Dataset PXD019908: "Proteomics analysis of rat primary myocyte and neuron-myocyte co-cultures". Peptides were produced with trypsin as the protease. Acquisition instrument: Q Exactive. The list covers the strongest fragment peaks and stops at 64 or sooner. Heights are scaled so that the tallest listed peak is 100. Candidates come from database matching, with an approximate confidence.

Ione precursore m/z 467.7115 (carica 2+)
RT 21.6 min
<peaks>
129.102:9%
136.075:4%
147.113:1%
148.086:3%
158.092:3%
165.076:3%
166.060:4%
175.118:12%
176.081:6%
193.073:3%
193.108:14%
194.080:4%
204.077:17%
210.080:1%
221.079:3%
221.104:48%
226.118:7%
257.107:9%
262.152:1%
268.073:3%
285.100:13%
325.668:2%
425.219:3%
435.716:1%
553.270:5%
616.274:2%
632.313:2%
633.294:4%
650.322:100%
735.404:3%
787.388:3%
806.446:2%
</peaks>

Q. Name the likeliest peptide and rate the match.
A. M(ox)HPQYSR, probability 99%

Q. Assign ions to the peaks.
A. 650.322 (y_5), 221.104 (b_2-CH4SO), 285.100 (b_2), 175.118 (y_1), 257.107 (a_2), 226.118 (int(PQ)), 553.270 (y_4), 633.294 (y_5-NH3), 136.075 (immonium Y), 425.219 (y_3), 787.388 (y_6), 158.092 (y_1-NH3), 325.668 (y_5 2+), 632.313 (y_5-H2O), 262.152 (y_2), 435.716 (p-CH4SO 2+)

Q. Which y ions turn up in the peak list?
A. y1, y2, y3, y4, y5 and y6.

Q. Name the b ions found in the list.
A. b2.

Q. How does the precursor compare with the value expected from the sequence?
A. By calculation the m/z is 467.7136, which means an error of -4.5 ppm.

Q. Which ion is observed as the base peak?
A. m/z 650.322 = y_5; the last 5 residues (PQYSR), charge 1+.